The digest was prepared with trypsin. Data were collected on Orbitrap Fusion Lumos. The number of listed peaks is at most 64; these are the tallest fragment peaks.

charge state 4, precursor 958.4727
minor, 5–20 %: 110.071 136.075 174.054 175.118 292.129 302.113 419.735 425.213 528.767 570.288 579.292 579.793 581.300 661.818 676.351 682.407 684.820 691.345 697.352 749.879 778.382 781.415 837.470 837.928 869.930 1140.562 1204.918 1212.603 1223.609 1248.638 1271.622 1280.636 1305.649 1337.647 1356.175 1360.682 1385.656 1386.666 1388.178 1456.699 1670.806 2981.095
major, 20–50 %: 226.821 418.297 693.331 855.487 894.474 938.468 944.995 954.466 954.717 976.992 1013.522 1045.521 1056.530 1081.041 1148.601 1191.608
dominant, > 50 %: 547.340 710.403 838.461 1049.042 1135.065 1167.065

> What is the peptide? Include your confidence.
  [+304.2071]-LEYQW[+31.9898]TNNIGDAHTIGTRPDNGM[+15.9949]LSLGVSYR - 90%

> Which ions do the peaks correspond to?
110.071,immonium H
136.075,immonium Y
175.118,y1+
292.129,int YQ
418.297,b1+
425.213,y3+
547.340,b2+
581.300,y5+
682.407,a3+
697.352,y19+++
710.403,b3+
778.382,y22+++
781.415,y7+
837.928,y16-CH4SO++
838.461,b4+
869.930,y16++
944.995,y18-CH4SO++
976.992,y18++
1013.522,y19-CH4SO++
1045.521,y19++
1049.042,y20-CH4SO++
1056.530,b5+
1081.041,y20++
1135.065,y22-CH4SO++
1148.601,y11-CH4SO+
1167.065,y22++
1191.608,y23-CH4SO++
1212.603,y11+
1223.609,y23++
1248.638,y24-CH4SO++
1271.622,b7+
1280.636,y24++
1305.649,y25-CH4SO++
1337.647,y25++
1356.175,y26-CH4SO++
1360.682,y13-CH4SO+
1385.656,b8+
1386.666,b22-H2O++
1388.178,y26++
1670.806,b11+

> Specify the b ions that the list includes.
b1, b2, b3, b4, b5, b7, b8 and b11.

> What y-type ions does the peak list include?
y1, y3, y5, y7, y11, y16, y18, y19, y20, y22, y23, y24, y25 and y26.

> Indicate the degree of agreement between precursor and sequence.
From the calculated m/z, 958.4736, an error of -1.0 ppm follows.

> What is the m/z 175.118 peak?
m/z 175.118 represents y1+, namely the last residue (R), charge 1+.